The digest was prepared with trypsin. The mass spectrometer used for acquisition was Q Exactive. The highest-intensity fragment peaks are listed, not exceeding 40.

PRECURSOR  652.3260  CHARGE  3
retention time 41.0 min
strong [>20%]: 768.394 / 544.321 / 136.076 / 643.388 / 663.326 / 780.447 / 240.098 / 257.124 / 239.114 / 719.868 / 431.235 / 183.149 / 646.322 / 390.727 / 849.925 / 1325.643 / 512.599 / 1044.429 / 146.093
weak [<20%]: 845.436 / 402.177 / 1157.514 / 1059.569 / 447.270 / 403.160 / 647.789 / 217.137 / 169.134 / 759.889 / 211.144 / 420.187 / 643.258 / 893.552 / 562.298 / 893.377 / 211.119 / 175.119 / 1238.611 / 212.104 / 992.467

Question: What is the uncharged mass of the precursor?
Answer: 1953.956 Da [(m/z − 1.00728) × 3].

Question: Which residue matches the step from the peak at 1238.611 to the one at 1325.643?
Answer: Measured gap 87.032 versus residue mass 87.032: a match to serine (S).

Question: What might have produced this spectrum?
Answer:
1) QQYPLSDDDLHVIANAR	very strong, 99%

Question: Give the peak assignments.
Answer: y(14)++ = 768.394, y(5)+ = 544.321, Y immonium = 136.076, y(6)+ = 643.388, y(12)++ = 663.326, y(7)+ = 780.447, b(2)-NH3+ = 240.098, b(2)+ = 257.124, b(2)-H2O+ = 239.114, y(13)++ = 719.868, y(4)+ = 431.235, internal PL-CO = 183.149, precursor-H2O+++ = 646.322, y(7)++ = 390.727, y(15)++ = 849.925, y(12)+ = 1325.643, y(14)+++ = 512.599, b(9)-H2O+ = 1044.429, b(3)-H2O+ = 402.177, b(10)-H2O+ = 1157.514, y(8)++ = 447.270, b(3)-NH3+ = 403.160, b(11)-H2O++ = 647.789, internal PL = 211.144, b(3)+ = 420.187, internal PLSDDD = 643.258, y(10)++ = 562.298, y(1)+ = 175.119, y(11)+ = 1238.611